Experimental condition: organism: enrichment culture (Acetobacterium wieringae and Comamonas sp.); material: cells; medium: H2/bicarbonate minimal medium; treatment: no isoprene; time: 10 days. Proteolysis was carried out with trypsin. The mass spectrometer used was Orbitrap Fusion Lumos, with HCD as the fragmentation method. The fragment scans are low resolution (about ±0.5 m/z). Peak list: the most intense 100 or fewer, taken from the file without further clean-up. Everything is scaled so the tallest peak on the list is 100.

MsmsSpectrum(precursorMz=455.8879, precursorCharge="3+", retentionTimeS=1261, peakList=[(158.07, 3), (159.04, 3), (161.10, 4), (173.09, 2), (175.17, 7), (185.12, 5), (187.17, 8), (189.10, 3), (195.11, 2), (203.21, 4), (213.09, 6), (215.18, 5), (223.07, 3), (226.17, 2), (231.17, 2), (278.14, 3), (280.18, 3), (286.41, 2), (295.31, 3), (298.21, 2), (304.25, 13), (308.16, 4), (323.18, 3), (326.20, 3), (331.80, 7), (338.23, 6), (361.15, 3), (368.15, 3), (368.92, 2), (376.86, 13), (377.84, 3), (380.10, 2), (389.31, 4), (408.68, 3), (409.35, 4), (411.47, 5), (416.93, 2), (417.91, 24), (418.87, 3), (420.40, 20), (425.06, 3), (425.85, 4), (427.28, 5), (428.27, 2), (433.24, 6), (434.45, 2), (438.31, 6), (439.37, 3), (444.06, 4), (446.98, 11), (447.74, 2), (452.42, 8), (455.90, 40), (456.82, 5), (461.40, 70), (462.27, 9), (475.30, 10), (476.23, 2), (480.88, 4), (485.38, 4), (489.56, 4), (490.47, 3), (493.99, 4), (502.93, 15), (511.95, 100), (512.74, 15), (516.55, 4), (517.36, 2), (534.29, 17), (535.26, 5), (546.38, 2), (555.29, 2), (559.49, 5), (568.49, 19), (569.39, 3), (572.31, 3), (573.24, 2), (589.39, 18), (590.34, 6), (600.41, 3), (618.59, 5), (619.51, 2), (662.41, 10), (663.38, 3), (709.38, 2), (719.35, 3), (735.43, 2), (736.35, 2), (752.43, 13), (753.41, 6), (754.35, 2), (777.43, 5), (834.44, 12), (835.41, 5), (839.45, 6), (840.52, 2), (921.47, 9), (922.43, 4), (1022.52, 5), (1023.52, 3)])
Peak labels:
- 511.95: y(9)++
- 461.40: y(8)++
- 417.91: y(7)++
- 568.49: y(10)++
- 589.39: b(6)+
- 534.29: y(4)+
- 502.93: y(9)-H2O++
- 304.25: y(2)+
- 834.44: y(7)+
- 662.41: y(5)+
- 921.47: y(8)+
- 452.42: y(8)-H2O++
- 175.17: y(1)+
- 590.34: b(6)+ M+1
- 433.24: y(3)+
- 213.09: b(2)-H2O+
- 835.41: y(7)+ M+1
- 777.43: y(6)+
- 1022.52: y(9)+
- 427.28: b(4)-H2O+
- 535.26: y(4)+ M+1
- 922.43: y(8)+ M+1
- 663.38: y(5)+ M+1
- 1023.52: y(9)+ M+1
- 326.20: b(3)-H2O+
- 231.17: b(2)+
Peptide call: ETITSGDKTEER, probability 0.99
Mods: none
Molecular formula: C54H92N16O25
Precursor mass error: -0.1 ppm
Share of listed intensity explained: 52%
Bond coverage: 10 of 11
Residues whose order the peaks leave open: E1-T2